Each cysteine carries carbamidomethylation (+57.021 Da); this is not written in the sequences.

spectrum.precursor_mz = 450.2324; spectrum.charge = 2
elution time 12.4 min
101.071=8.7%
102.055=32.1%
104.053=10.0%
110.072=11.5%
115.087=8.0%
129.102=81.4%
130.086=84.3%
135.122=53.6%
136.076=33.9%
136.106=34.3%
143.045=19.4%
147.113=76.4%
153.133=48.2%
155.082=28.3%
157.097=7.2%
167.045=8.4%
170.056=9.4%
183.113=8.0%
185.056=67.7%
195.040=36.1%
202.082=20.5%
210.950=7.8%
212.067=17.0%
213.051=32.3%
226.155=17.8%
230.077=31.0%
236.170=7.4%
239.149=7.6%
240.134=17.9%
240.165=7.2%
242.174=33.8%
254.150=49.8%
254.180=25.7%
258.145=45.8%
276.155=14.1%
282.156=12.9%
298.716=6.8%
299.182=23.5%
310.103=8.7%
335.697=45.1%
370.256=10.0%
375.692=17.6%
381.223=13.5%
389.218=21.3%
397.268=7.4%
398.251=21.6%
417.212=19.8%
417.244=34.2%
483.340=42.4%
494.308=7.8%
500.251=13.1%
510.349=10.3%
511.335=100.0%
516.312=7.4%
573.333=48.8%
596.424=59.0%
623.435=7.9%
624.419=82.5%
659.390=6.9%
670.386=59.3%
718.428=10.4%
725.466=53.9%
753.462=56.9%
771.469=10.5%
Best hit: DNPGVYTK[+6.0201]
Match probability: 0.99
Molecular formula: C33[13C]6H60N10O14 | Calculated monoisotopic mass: 898.4492 Da | Precursor mass error: +1.2 ppm | Intensity explained: 32% | Backbone bonds with an ion: 6 of 7 | Measured neutral mass: 898.450 Da | Residues the ladder does not order: D1-N2
Assigned peaks: 135.122 [y1-H2O], 136.076 [imm. Y], 136.106 [y1-NH3], 153.133 [y1], 202.082 [a2], 212.067 [b2-H2O], 213.051 [b2-NH3], 230.077 [b2], 236.170 [y2-H2O], 254.150 [int(PGV)], 254.180 [y2], 310.103 [b3-NH3], 335.697 [y6²⁺], 417.212 [int(PGVY)], 417.244 [y3], 516.312 [y4], 573.333 [y5], 670.386 [y6]

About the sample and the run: The biological source of the sample is Mus musculus. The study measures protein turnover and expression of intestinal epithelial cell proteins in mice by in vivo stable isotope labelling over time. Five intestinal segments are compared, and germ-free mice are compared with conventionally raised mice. Experimental condition: treatment: germ-free. The protease here was trypsin. Peptide fragmentation: HCD.